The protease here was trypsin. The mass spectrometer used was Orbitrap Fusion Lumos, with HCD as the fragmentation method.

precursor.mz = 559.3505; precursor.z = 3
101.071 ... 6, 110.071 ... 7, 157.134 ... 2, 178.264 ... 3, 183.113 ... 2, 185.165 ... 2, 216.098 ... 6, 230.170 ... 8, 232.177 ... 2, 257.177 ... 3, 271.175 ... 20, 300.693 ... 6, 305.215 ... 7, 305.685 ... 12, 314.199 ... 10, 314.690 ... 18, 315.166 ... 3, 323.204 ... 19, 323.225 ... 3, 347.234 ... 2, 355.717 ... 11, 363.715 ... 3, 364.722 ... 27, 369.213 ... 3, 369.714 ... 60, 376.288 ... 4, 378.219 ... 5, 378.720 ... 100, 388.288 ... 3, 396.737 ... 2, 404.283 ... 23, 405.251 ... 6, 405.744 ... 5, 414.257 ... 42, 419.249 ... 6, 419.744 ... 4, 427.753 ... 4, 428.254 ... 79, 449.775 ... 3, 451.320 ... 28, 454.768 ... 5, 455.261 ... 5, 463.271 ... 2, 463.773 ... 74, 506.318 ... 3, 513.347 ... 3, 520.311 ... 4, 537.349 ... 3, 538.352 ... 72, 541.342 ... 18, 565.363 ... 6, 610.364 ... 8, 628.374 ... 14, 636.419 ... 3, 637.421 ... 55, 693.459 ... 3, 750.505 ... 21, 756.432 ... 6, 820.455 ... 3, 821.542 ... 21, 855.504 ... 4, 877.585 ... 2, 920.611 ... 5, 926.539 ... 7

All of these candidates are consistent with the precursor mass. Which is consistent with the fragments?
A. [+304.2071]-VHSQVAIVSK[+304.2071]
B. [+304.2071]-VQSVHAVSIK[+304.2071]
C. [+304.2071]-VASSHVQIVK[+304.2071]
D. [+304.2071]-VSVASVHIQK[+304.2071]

Answer: A

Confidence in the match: confident
Peak identities: 451.320 y1 | 538.352 y2 | 637.421 y3 | 750.505 y4 | 821.542 y5 | 920.611 y6 | 404.283 b1 | 541.342 b2 | 271.175 b2^2+ | 628.374 b3 | 314.690 b3^2+ | 756.432 b4 | 378.720 b4^2+ | 855.504 b5 | 428.254 b5^2+ | 926.539 b6 | 463.773 b6^2+ | 520.311 b7^2+ | 610.364 b3-H2O | 305.685 b3-H2O^2+ | 369.714 b4-H2O^2+ | 419.249 b5-H2O^2+ | 419.744 b5-NH3^2+ | 454.768 b6-H2O^2+ | 455.261 b6-NH3^2+ | 376.288 a1 | 513.347 a2 | 216.098 int(SQ) | 315.166 int(SQV) | 101.071 Q immonium | 110.071 H immonium | 305.215 whole tag